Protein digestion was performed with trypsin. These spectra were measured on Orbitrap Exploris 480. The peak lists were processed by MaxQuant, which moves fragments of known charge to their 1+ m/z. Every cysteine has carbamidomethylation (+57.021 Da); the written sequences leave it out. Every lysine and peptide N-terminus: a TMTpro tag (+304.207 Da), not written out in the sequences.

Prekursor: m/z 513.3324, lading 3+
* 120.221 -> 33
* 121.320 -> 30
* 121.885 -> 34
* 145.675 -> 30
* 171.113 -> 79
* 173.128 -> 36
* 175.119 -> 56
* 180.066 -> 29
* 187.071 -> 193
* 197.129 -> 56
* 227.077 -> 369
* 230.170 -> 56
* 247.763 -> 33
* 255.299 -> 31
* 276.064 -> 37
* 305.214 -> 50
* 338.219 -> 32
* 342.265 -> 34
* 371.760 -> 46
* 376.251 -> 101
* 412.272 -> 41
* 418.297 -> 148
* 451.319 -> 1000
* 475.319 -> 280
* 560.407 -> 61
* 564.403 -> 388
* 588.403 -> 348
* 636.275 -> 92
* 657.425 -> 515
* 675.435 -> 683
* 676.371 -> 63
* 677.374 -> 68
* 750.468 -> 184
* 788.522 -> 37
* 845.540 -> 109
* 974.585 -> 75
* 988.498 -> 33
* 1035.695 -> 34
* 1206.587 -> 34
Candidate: LGLSLGEIK
Confidence: 99%
Lower-ranked matches: n/a
Modified residues: only the fixed ones; Formula: C58[13C]14H126N12[15N]4O19; Theoretical neutral mass: 1536.9736 Da; Error: +1.1 ppm; Matched intensity: 75%; Stretches of unproven order: none
Annotation:
171.113  internal GL
187.071  internal GE
305.214  intact tag
338.219  y3-H2O²⁺
418.297  b1
451.319  y1
475.319  b2
560.407  a3
564.403  y2
588.403  b3
657.425  b4-H2O
675.435  b4
750.468  y4
788.522  b5
845.540  b6
974.585  b7